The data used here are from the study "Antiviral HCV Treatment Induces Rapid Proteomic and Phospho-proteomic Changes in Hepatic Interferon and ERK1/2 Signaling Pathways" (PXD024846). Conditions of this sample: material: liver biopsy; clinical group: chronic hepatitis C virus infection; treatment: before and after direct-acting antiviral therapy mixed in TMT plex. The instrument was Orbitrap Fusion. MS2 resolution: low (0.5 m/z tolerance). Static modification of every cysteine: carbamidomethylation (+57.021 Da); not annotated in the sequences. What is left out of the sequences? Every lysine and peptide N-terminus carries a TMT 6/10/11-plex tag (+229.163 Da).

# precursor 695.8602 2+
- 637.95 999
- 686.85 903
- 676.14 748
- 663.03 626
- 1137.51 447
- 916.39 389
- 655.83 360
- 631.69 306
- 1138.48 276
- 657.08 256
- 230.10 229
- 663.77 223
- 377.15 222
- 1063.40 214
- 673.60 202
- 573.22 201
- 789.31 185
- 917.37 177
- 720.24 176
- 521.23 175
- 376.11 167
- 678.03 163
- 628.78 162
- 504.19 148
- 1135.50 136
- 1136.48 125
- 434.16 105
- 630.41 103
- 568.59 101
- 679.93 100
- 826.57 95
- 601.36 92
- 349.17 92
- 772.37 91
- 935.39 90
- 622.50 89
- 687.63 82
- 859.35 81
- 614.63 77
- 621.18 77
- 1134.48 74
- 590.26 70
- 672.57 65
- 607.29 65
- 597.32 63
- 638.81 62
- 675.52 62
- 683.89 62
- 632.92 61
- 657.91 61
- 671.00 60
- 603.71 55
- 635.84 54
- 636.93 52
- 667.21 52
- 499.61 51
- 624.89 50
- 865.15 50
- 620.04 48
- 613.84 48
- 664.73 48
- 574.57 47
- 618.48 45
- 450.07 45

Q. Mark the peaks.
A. y1 +K = 376.11; y2 +Q = 504.19; b1 +F = 377.15; b2 +G = 434.16; b3 +S = 521.23; b5 +QA = 720.24; y3-H3PO4 = 573.22; y5-H3PO4 = 772.37; y6-H3PO4 = 859.35; y7-H3PO4 = 916.39; b6-H3PO4 = 789.31; a1 = 349.17; a4 = 621.18; precursor-H2O^2+ = 686.85

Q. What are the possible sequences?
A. FGSQAS[Phospho]QK, 0.99

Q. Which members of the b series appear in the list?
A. b1, b2, b3 and b5.

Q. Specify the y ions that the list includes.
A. y1 and y2.